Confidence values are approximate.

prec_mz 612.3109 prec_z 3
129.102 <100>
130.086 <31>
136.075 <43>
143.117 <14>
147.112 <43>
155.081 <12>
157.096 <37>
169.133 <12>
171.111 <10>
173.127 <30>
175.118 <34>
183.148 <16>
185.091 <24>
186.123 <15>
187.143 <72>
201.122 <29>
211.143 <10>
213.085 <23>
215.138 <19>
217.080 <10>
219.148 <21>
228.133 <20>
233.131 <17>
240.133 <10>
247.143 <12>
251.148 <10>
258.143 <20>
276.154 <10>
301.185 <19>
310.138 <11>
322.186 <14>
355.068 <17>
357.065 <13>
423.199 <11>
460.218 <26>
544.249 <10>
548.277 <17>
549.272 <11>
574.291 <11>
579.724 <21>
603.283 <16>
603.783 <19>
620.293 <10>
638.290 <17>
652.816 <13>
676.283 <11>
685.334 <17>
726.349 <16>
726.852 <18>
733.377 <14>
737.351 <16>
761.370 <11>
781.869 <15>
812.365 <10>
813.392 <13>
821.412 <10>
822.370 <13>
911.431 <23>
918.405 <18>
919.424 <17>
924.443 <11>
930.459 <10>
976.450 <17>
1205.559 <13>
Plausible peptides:
1) GVVQFVTQYQHSSAQR	0.99
Modifications: none
Error: -0.7 ppm
Explained intensity: 32%
Bond coverage: 9 of 15
Protein: Protein transport protein SEC23 (SEC23B, A0A671TXD4)
Protein's organism: Sparus aurata
Neutral mass: 1833.911 Da
Peaks accounted for:
175.118,y1
548.277,y5
685.334,y6
813.392,y7
976.450,y8
1205.559,y10
603.283,y10 2+
652.816,y11 2+
726.349,y12 2+
157.096,b2
544.249,y9-NH3 2+
781.869,y13-NH3 2+
129.102,a2
136.075,imm(Y)
603.783,y10 2+ M+1
726.852,y12 2+ M+1

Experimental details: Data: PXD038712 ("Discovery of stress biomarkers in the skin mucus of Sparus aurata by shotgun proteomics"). Biological source: Sparus aurata. Skin mucus diluted, solubilised with DTT/EDTA buffer, cleaned up with a 2D clean-up kit, SP3 preparation, trypsin/LysC digestion; nanoLC C18 (50 cm) on Q Exactive, positive DDA top-10 HCD. Protease for the digest: trypsin. Acquisition was done on Q Exactive.